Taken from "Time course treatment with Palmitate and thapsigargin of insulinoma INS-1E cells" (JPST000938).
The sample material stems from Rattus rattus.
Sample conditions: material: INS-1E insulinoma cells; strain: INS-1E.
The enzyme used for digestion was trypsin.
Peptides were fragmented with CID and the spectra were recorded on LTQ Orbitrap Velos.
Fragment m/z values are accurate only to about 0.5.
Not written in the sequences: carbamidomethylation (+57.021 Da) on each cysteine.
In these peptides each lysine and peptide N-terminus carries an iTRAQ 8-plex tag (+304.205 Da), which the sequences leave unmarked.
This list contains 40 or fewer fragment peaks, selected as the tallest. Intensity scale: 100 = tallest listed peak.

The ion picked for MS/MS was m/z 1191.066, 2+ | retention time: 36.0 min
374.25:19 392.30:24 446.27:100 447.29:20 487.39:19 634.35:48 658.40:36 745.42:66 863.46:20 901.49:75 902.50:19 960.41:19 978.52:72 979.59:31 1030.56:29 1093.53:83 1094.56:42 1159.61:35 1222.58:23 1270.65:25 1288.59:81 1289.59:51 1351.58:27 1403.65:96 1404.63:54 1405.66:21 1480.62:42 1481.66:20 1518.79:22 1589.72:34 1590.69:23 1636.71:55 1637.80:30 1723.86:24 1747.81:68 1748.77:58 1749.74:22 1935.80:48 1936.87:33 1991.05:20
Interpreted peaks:
392.30	b1
446.27	y4
447.29	y4+i
487.39	b2-18
634.35	b3
658.40	y6
745.42	y7
863.46	b6
901.49	y9
902.50	y9+i
960.41	b7-18
978.52	b7
979.59	b7+i
1030.56	y10
1093.53	b8
1094.56	b8+i
1159.61	y11
1222.58	b9
1270.65	y12-18
1288.59	y12
1289.59	y12+i
1351.58	b10
1403.65	y13
1404.63	y13+i
1480.62	b11
1481.66	b11+i
1518.79	y14
1589.72	y15
1590.69	y15+i
1636.71	b13
1637.80	b13+i
1723.86	b14
1747.81	y17
1748.77	y17+i
1935.80	b16
1936.87	b16+i
Best hit: SIEGTADDEEEGVSPDSAIR
Match confidence: 0.99
Modifications: only the fixed ones
Bond coverage: 12 of 19
Protein: Sister chromatid cohesion protein PDS5 homolog A (Pds5a, A4L9P7)
Precursor neutral mass: 2380.117 Da